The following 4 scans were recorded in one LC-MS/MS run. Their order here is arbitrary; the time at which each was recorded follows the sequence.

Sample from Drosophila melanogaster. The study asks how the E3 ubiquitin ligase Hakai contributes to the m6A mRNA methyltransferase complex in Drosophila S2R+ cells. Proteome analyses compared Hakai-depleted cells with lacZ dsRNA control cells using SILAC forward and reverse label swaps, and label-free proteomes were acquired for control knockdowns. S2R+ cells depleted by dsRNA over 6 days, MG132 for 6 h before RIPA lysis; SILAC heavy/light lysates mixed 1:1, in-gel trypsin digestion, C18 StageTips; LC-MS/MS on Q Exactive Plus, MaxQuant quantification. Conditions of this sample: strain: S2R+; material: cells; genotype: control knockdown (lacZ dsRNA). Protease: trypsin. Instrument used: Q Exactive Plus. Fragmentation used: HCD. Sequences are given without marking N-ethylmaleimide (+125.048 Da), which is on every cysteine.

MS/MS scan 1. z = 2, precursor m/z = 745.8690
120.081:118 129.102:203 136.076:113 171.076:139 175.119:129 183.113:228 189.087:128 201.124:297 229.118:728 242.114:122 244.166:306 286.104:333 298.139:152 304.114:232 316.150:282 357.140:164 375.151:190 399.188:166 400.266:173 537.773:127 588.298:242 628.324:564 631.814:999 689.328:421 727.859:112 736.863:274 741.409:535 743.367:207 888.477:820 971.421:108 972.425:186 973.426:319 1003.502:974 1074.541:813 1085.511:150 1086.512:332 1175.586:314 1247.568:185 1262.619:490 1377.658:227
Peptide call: LDSTADFICRPK
Confidence in the match: near certain
Peak assignments: 631.814 is y10++; 1003.502 is y7; 888.477 is y6; 1074.541 is y8; 229.118 is b2; 628.324 is y4; 741.409 is y5; 1262.619 is y10; 689.328 is y11++; 286.104 is internal DST-H2O; 1175.586 is y9; 244.166 is y2; 201.124 is a2; 316.150 is b3; 736.863 is precursor-H2O++; 588.298 is y9++; 304.114 is internal DST; 1377.658 is y11; 129.102 is y1-H2O; 375.151 is internal DSTA; 1247.568 is b10; 400.266 is y3; 399.188 is b4-H2O; 298.139 is b3-H2O; 171.076 is internal ST-H2O; 189.087 is internal ST; 537.773 is y8++; 120.081 is imm F
Recorded at 121.1 min

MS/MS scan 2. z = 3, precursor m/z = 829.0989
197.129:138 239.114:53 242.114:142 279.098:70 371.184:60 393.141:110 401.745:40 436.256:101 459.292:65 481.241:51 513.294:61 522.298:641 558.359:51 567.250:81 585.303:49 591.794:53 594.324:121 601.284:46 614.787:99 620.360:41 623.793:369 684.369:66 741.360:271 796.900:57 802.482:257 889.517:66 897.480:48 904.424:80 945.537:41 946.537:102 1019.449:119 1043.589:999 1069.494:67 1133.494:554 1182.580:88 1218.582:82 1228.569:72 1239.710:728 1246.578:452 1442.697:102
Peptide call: HTIELM(+15.99)YDNIPVPGSPFVVNVK
Confidence in the match: near certain
Peak assignments: 1043.589 is y10; 1239.710 is y12; 522.298 is y10++; 1133.494 is b9; 1246.578 is b10; 623.793 is b10++; 741.360 is b6; 802.482 is y7; 242.114 is internal PGS; 197.129 is internal PV; 594.324 is b5; 1019.449 is b8; 393.141 is internal YDN; 946.537 is y9; 1442.697 is b12; 436.256 is y8-H2O++; 614.787 is b10-H2O++; 1182.580 is b10-CH4SO; 1218.582 is a10; 567.250 is b9++; 904.424 is b7; 1228.569 is b10-H2O; 279.098 is internal YD; 1069.494 is b9-CH4SO; 889.517 is y8; 459.292 is y4; 513.294 is y10-H2O++; 371.184 is b6++; 239.114 is b2; 558.359 is y5; 481.241 is b4; 585.303 is internal PGSPFV; 620.360 is y12++; 401.745 is y7++
Recorded at 196.8 min

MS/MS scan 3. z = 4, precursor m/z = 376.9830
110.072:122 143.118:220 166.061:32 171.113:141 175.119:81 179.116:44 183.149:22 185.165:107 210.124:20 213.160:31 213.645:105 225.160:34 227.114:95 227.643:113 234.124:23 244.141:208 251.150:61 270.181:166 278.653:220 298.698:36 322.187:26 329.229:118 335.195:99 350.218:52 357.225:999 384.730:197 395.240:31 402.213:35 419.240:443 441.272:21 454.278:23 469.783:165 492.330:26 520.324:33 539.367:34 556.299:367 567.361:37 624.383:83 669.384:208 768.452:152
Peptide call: SRLPLGIVIHPFR
Confidence in the match: near certain
Peak assignments: 357.225 is b3; 419.240 is y3; 556.299 is y4; 143.118 is internal LG-CO; 278.653 is y4++; 669.384 is y5; 244.141 is b2; 384.730 is y6++; 270.181 is internal GIV; 469.783 is y8++; 768.452 is y6; 171.113 is internal LG; 110.072 is imm H; 329.229 is a3; 227.643 is b4++; 185.165 is internal IV-CO; 335.195 is y5++; 227.114 is b2-NH3; 624.383 is b6; 175.119 is y1; 251.150 is internal IH; 350.218 is internal VIH; 179.116 is b3++; 567.361 is b5; 402.213 is y3-NH3; 539.367 is a5; 213.160 is internal IV; 322.187 is y2; 454.278 is b4; 441.272 is y7++; 210.124 is y3++
Recorded at 155.4 min

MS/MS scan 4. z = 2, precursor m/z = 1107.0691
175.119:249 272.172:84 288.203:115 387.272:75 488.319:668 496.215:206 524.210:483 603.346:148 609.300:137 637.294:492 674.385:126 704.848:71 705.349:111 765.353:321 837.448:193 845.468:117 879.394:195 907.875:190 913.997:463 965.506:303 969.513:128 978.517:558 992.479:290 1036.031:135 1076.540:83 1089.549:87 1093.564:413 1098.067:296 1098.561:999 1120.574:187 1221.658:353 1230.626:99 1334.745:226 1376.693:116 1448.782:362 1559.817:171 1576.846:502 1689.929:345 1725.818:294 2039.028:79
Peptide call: AADEHLQNLKQQYADTVLR
Confidence in the match: near certain
Peak assignments: 1098.561 is precursor-NH3++; 488.319 is y4; 978.517 is y16++; 1576.846 is y13; 637.294 is b6; 524.210 is b5; 913.997 is y15++; 1093.564 is y9; 1448.782 is y12; 1221.658 is y10; 1689.929 is y14; 765.353 is b7; 965.506 is y8; 1098.067 is precursor-H2O++; 1725.818 is b15; 992.479 is b9; 175.119 is y1; 1334.745 is y11; 496.215 is a5; 879.394 is b8; 837.448 is y7; 1120.574 is b10; 1559.817 is y13-NH3; 603.346 is y5; 609.300 is a6; 1036.031 is y17++; 969.513 is y16-H2O++; 674.385 is y6; 845.468 is y14++; 1376.693 is b12; 288.203 is y2; 1230.626 is b11-H2O; 1076.540 is y9-NH3; 2039.028 is b18; 387.272 is y3
Recorded at 117.7 min